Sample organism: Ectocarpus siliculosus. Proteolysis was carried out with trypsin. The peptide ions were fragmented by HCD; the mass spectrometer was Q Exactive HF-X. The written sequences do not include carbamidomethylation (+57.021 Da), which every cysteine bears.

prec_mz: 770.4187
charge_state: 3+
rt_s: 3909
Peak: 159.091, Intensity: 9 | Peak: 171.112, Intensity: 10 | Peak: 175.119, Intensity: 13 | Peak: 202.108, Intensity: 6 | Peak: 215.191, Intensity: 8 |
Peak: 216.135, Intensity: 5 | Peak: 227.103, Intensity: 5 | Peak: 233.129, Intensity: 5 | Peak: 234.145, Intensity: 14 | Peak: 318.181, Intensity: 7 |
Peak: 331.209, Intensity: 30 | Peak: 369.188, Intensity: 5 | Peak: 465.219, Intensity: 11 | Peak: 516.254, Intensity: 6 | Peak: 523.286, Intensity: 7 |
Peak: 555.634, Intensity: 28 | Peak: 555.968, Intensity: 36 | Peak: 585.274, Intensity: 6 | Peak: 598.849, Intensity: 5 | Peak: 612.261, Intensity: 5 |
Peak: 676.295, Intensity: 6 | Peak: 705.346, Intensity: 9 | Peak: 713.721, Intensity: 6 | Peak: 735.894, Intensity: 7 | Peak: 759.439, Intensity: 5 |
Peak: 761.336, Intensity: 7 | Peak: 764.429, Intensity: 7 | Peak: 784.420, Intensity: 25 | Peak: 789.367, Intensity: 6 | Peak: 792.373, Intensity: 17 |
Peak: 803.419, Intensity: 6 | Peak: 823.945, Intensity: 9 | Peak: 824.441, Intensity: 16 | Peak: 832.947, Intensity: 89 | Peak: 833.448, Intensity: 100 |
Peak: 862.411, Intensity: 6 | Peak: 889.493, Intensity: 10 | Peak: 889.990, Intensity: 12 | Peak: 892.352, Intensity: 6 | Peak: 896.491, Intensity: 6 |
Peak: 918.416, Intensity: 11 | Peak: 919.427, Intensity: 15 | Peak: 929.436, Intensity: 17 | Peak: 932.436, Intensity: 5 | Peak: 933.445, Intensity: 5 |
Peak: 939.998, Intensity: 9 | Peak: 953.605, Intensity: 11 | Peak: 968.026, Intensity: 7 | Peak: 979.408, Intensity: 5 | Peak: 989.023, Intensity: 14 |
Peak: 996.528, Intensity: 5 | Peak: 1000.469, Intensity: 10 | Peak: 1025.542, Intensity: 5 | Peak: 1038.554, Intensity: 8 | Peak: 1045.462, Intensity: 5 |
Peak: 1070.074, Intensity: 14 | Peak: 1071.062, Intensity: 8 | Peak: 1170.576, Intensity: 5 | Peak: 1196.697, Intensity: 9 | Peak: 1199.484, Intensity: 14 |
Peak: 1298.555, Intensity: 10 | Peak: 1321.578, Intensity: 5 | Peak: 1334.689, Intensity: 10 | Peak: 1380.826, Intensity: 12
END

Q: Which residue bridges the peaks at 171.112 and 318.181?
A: The gap is 147.069, which matches phenylalanine (F), residue mass 147.068.

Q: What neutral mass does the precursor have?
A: 2308.234 Da, from (m/z − 1.00728) × 3.

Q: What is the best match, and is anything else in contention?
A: AVFIGRPVLWGLAHSGEEGVSK, probability 0.99

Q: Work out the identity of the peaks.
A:
234.15 y2
705.35 y7
792.37 y8
929.44 y9
465.22 y9^2
1000.47 y10
1170.58 y12
833.45 y16^2
940.00 y18^2
996.53 y19^2
1070.07 y20^2
713.72 y20^3
171.11 b2
318.18 b3
953.61 b9
1196.70 b11
598.85 b11^2
1380.83 b13
759.44 b14^2
989.02 b19^2
1038.55 b20^2
216.14 y2-H2O
824.44 y16-H2O^2
764.43 precursor-H2O^3
159.09 Imm-W